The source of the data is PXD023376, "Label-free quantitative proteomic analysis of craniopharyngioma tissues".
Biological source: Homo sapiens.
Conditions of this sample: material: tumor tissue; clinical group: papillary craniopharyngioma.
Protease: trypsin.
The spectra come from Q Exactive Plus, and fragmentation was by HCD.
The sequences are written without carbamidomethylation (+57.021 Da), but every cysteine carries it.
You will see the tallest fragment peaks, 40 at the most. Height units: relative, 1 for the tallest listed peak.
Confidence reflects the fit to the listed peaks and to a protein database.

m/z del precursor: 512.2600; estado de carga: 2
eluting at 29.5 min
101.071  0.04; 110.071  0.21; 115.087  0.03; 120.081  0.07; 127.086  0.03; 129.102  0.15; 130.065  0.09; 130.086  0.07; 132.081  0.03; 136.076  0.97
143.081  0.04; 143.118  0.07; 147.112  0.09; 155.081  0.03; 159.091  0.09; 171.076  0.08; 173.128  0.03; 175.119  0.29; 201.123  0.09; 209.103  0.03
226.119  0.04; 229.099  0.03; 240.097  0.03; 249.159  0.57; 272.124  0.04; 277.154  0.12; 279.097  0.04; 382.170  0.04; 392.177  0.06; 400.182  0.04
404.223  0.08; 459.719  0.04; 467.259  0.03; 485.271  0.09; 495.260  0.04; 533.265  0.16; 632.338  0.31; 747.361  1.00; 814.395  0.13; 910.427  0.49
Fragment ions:
- y1 +R, 175.12
- y3 +QT, 404.22
- y4 +E, 533.27
- y5 +V, 632.34
- y6 +D, 747.36
- y7 +Y, 910.43
- b2 +IY, 277.15
- b3 +D, 392.18
- a2, 249.16
- internal-YD, 279.10
- imm Q, 101.07
- imm Y, 136.08
Best match: IYDVEQTR
Assignment confidence: confident
Formula: C44H70N12O16 | Error: +2.1 ppm | Intensity explained: 70% | Bonds covered: 6 of 7 | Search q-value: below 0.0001 | Protein: Ras GTPase-activating-like protein IQGAP2 (IQGAP2, Q13576) | Species: Homo sapiens | Observed mass: 1022.505 Da